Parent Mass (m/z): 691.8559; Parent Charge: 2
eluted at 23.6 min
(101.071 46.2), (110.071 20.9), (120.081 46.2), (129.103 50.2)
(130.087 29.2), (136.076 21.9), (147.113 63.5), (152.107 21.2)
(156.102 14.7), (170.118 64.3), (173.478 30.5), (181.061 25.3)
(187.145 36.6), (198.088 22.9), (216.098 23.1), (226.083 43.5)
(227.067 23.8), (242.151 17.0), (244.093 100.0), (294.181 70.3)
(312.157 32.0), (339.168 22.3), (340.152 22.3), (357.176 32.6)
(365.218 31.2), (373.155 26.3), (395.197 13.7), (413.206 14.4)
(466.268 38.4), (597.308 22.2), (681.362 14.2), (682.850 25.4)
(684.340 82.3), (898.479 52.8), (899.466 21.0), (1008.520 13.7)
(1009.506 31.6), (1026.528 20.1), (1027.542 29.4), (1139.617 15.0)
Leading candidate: QDIQK(hib)SMTAFK [90%]
Elemental formula: C60H99N15O20S; Monoisotopic mass: 1381.6912 Da; Error: +4.4 ppm; Backbone bonds with an ion: 9 of 10; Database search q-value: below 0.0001; From protein: Rho guanine nucleotide exchange factor 7 (Arhgef7, Q9ES28); Position in protein: 411-421; Protein's organism: Mus musculus; Residues the ladder does not order: Q1-D2
Fragment ions: 101.07 -> a1, 120.08 -> immonium F, 129.10 -> y1-H2O, 130.09 -> y1-NH3, 147.11 -> y1, 216.10 -> a2, 226.08 -> b2-H2O, 227.07 -> b2-NH3, 242.15 -> int. IQ, 244.09 -> b2, 294.18 -> y2, 339.17 -> b3-H2O, 340.15 -> b3-NH3, 357.18 -> b3, 365.22 -> y3, 466.27 -> y4, 597.31 -> y5, 681.36 -> b5-H2O, 682.85 -> p-H2O^2, 684.34 -> y6, 898.48 -> y7, 1008.52 -> y8-H2O, 1009.51 -> y8-NH3, 1026.53 -> y8, 1139.62 -> y9

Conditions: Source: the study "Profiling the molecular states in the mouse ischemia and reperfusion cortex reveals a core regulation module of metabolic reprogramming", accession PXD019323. organism=Mus musculus. Protease used: trypsin. Mass spectrometer Q Exactive Plus, fragmentation HCD.